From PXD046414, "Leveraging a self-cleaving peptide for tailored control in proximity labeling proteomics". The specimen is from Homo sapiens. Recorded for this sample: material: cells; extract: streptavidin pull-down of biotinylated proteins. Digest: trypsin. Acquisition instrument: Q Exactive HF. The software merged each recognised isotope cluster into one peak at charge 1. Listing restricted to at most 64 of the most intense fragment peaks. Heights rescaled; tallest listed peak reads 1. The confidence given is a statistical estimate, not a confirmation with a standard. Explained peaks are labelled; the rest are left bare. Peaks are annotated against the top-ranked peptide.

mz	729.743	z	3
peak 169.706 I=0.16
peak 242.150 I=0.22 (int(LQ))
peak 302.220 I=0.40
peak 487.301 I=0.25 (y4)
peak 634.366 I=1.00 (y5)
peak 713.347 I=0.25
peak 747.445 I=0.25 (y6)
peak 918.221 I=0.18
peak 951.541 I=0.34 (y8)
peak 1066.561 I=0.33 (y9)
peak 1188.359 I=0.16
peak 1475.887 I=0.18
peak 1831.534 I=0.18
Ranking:
1) DSLGPLLLQALDGFLFVVNR: 0.90
Modified residues: none; Formula: C102H163N25O28; Cleavages seen: 5 of 19; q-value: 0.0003; Source protein: Nuclear receptor coactivator 3 (NCOA3, Q9Y6Q9); Organism: Homo sapiens; Precursor neutral mass: 2186.207 Da; Stretches of unproven order: D1-L11, G13-F14, V17-R20